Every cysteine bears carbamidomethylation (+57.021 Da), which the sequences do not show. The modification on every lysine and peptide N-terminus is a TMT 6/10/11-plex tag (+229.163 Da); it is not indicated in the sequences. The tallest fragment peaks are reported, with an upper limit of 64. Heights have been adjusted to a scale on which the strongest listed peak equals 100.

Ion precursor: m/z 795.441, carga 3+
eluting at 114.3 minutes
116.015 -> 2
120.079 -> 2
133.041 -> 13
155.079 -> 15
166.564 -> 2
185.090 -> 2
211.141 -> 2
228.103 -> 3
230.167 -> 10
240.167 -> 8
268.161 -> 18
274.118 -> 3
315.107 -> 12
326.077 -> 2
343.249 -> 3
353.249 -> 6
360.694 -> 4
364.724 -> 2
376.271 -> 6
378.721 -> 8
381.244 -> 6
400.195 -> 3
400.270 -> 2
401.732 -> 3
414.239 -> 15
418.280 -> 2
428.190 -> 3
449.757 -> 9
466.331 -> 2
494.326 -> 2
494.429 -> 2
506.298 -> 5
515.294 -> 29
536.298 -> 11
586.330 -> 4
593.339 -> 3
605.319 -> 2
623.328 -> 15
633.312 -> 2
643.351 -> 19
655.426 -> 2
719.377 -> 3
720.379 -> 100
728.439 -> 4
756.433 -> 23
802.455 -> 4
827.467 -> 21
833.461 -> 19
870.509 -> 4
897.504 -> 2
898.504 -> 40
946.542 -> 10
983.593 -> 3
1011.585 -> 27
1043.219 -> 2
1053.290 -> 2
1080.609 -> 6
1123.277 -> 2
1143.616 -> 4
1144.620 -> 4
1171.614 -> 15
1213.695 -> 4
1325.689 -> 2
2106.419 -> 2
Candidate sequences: {"LGN(+0.98)AGIAALCPGLLLPSCK": 0.99}
PTMs: deamidation on N3
Elemental formula: C100[13C]8H184N24[15N]2O29S2
Calculated mass: 2383.3373 Da
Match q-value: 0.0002
From protein: Ribonuclease inhibitor (Rnh1, Q91VI7)
Organism: Mus musculus
Order taken from the database: P11-G12
Peaks accounted for: 376.27 -> y1 +K, 536.30 -> y2 +C, 623.33 -> y3 +S, 720.38 -> y4 +P, 360.69 -> y4²⁺, 833.46 -> y5 +L, 946.54 -> y6 +L, 1213.70 -> y9 +PGL, 343.25 -> b1 +L, 400.27 -> b2 +G, 515.29 -> b3 +N(+0.98), 586.33 -> b4 +A, 643.35 -> b5 +G, 756.43 -> b6 +I, 827.47 -> b7 +A, 898.50 -> b8 +A, 1011.59 -> b9 +L, 1171.61 -> b10 +C, 1325.69 -> b12 +PG, 605.32 -> y3-H2O, 728.44 -> a6, 870.51 -> a8, 983.59 -> a9, 1143.62 -> a10, 155.08 -> PG internal, 185.09 -> PS internal, 211.14 -> LP internal, 268.16 -> PGL internal, 274.12 -> LC internal, 315.11 -> CPG internal, 381.24 -> PGLL internal, 428.19 -> LCPG internal, 494.33 -> PGLLL internal, 133.04 -> immonium C(cam), 230.17 -> tag ion, 1144.62 -> a10 M+1

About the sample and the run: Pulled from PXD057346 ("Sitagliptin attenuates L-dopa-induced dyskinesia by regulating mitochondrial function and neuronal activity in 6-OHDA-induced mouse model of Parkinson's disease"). In terms of species, the sample is from Mus musculus. Experimental condition: run type: fraction series; material: striatum; mixed conditions: vehicle + L-dopa and sitagliptin + L-dopa; fraction: fraction 01. Protein digestion was performed with trypsin. Fragmentation by HCD; spectra measured on Orbitrap Exploris 240.